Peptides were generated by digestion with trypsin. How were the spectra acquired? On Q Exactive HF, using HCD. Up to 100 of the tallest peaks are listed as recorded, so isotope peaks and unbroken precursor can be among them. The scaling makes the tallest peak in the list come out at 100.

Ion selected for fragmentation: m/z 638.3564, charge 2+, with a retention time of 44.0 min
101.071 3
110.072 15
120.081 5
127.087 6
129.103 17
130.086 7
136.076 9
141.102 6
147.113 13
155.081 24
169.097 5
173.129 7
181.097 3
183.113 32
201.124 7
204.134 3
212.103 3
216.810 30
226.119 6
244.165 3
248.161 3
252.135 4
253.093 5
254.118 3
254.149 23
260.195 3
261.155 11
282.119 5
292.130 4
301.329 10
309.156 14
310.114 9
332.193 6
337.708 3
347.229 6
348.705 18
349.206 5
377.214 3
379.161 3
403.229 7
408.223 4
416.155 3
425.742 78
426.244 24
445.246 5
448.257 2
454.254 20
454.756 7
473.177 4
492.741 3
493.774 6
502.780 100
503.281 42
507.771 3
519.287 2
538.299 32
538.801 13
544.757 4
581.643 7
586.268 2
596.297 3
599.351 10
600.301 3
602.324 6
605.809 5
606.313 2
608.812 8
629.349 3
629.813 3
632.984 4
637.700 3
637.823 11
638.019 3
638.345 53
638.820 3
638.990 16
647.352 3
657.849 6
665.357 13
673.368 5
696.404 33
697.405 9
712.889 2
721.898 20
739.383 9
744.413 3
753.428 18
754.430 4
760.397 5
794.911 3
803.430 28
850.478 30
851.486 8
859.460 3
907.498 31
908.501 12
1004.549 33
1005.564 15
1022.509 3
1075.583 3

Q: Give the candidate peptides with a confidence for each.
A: VTAPGPGPPVAAGGK
How sure: near certain

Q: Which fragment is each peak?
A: 147.113 [y1] | 204.134 [y2] | 261.155 [y3] | 332.193 [y4] | 403.229 [y5] | 599.351 [y7] | 696.404 [y8] | 348.705 [y8 2+] | 753.428 [y9] | 377.214 [y9 2+] | 850.478 [y10] | 425.742 [y10 2+] | 907.498 [y11] | 454.254 [y11 2+] | 1004.549 [y12] | 502.780 [y12 2+] | 1075.583 [y13] | 538.299 [y13 2+] | 201.124 [b2] | 129.103 [y1-H2O] | 130.086 [y1-NH3] | 183.113 [b2-H2O] | 254.149 [b3-H2O] | 408.223 [b5-H2O] | 173.129 [a2] | 244.165 [a3] | 629.349 [precursor-H2O 2+] | 127.087 [int PG-CO] | 141.102 [int AP-CO] | 155.081 [int PG] | 169.097 [int AP] | 212.103 [int GPG] | 226.119 [int APG] | 252.135 [int PGP] | 309.156 [int PGPG] | 448.257 [int PGPPV] | 349.206 [y8 2+ 13C] | 426.244 [y10 2+ 13C] | 454.756 [y11 2+ 13C] | 503.281 [y12 2+ 13C] | 538.801 [y13 2+ 13C] | 697.405 [y8 13C] | 754.430 [y9 13C] | 851.486 [y10 13C] | 908.501 [y11 13C]

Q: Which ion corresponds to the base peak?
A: It is y12 2+ at m/z 502.780: the last 12 residues (PGPGPPVAAGGK), charge 2+.